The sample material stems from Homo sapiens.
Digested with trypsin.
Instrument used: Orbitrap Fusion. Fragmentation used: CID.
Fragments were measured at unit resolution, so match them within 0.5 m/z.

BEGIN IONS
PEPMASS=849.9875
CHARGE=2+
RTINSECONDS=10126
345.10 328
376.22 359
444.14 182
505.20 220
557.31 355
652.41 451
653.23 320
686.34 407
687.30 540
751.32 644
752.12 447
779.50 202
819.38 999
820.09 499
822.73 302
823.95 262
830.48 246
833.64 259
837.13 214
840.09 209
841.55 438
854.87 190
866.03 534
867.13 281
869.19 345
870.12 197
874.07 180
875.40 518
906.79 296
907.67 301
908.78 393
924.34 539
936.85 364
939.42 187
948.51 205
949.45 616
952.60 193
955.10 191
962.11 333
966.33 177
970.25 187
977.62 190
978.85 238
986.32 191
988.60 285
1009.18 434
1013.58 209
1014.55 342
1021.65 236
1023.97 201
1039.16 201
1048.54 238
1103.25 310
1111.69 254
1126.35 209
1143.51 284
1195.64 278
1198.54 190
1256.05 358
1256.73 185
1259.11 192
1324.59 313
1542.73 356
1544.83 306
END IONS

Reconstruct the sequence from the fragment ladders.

With m/z 849.9875 and charge 2+, the precursor has a neutral mass of 1697.960 Da.

Beginning at water plus a proton (19.018), read the y ions from the C-terminus:
y1 376.22: +357.20 = K(+229.16)
y2 505.20: +128.98 = E
y3 652.41: +147.21 = F
y4 751.32: +98.91 = V
y6 1013.58: +262.26 = tentatively D + F, or D + M(+15.99), or M + M, or V + Y, order unknown
From the final y ion to the full peptide (MH+): 685.39 = tentatively K(+229.16) + V, after taking off the terminal +229.16, order unknown

b series, read from the N-terminus, beginning at a proton (1.007):
b1 345.10: +344.09 = D with the terminal +229.16
b2 444.14: +99.04 = V
b3 557.31: +113.17 = L/I
b4 686.34: +129.03 = E
b6 948.51: +262.17 = tentatively D + F, or D + M(+15.99), or M + M, or V + Y, order unknown

That gives [TMT6plex]-DVLE[262.17]VFEK[TMT6plex]; these steps do not settle the rest. Any L could be I.

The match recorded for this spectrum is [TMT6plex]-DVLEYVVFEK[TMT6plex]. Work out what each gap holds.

262.17 Da is YV, whose residues add up to 262.132.
Whole peptide: calculated 1697.965 Da, measured 1697.960.

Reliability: 0.99
Annotation: 376.22 y1; 505.20 y2; 652.41 y3; 751.32 y4; 1013.58 y6; 345.10 b1; 444.14 b2; 557.31 b3; 686.34 b4; 948.51 b6